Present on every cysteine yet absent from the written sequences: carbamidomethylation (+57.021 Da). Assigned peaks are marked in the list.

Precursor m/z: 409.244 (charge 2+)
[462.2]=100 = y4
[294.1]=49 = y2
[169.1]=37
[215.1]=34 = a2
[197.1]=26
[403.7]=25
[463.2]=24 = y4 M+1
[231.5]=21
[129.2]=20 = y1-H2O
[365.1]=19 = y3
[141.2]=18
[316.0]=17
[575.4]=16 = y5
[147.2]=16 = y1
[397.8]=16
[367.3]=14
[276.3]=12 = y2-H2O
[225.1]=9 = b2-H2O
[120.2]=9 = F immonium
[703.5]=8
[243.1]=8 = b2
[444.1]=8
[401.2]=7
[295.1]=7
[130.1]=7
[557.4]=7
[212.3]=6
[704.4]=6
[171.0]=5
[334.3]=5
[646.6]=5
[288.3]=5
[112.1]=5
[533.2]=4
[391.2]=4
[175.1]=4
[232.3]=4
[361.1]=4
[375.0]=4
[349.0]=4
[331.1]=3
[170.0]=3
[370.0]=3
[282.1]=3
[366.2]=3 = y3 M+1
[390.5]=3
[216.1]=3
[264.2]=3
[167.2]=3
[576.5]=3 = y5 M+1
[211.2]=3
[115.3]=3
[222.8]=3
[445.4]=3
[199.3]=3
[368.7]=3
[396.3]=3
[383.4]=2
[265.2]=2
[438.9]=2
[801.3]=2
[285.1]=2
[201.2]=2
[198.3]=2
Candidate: ELLPAFK
Assignment confidence: 99%
Molecular formula: C40H64N8O10
Calculated mass: 816.4745 Da
Intensity explained: 49%
Bond coverage: 5 of 6
Neutral mass: 816.473 Da

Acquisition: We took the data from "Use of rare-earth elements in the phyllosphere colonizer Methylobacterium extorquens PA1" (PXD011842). Sample from Methylorubrum extorquens PA1. Recorded for this sample: strain: PA1; material: bacterial cells; setting: in planta (Arabidopsis thaliana phyllosphere). Protein digestion was performed with trypsin. Spectra were acquired by HCD fragmentation; the instrument was Orbitrap Fusion. Expect fragment mass errors of up to 0.5 m/z.